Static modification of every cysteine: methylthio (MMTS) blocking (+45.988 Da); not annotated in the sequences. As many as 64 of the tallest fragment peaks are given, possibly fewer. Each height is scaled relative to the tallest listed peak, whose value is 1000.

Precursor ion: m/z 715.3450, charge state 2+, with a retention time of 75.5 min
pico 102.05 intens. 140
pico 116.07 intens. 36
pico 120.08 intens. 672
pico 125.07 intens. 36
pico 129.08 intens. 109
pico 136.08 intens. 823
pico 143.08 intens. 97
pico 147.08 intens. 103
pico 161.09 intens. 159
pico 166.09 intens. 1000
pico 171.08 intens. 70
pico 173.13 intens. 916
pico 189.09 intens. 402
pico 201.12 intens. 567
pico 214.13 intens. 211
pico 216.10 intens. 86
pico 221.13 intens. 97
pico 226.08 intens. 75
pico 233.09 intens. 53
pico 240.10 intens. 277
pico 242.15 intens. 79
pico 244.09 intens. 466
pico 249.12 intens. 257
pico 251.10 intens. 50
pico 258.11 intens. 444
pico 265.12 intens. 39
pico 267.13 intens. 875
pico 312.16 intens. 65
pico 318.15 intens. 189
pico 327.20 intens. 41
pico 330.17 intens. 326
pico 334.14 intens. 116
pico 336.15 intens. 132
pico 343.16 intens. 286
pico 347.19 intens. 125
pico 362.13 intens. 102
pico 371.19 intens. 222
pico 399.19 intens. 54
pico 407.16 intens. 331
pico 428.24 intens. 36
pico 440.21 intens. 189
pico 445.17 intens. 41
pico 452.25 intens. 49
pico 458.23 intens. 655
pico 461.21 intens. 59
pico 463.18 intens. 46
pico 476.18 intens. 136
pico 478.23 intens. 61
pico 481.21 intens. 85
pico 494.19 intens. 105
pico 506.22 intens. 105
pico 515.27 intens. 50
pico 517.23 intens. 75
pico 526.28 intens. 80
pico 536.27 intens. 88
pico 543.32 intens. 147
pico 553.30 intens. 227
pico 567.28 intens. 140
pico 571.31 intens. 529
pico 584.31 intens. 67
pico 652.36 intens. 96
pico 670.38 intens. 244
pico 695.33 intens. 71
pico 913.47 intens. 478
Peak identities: 102.05 immonium E | 120.08 immonium F | 136.08 immonium Y | 161.09 internal ST-CO | 166.09 y1 | 171.08 internal ST-H2O | 173.13 a2 | 189.09 internal ST | 201.12 b2 | 216.10 internal NE-CO | 226.08 internal NE-H2O | 240.10 internal EQ-H2O | 242.15 internal QI | 244.09 internal NE | 249.12 y2-H2O | 258.11 internal EQ | 267.13 y2 | 312.16 b3-H2O | 327.20 internal IVN | 330.17 b3 | 336.15 y3-H2O | 343.16 internal VNE | 371.19 internal LEQ | 407.16 internal NEY | 440.21 b4-H2O | 458.23 b4 | 494.19 internal NEYS | 506.22 internal VNEY | 517.23 y4 | 543.32 a5 | 553.30 b5-H2O | 571.31 b5 | 652.36 b6-H2O | 670.38 b6 | 913.47 b8
Call: SLEQIVNEYSTF
Probability: 0.99
PTMs: none; Monoisotopic mass: 1428.6773 Da; Cleavages seen: 8 of 11; Protein's organism: Saccharomyces cerevisiae; Observed mass: 1428.675 Da; Peptide ends: one end was not made by the enzyme

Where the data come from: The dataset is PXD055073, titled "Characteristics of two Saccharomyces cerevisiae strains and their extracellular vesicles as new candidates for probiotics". The sample was obtained from Saccharomyces cerevisiae. Recorded for this sample: material: extracellular vesicles. Cleavage enzyme: trypsin. Recorded on Q Exactive.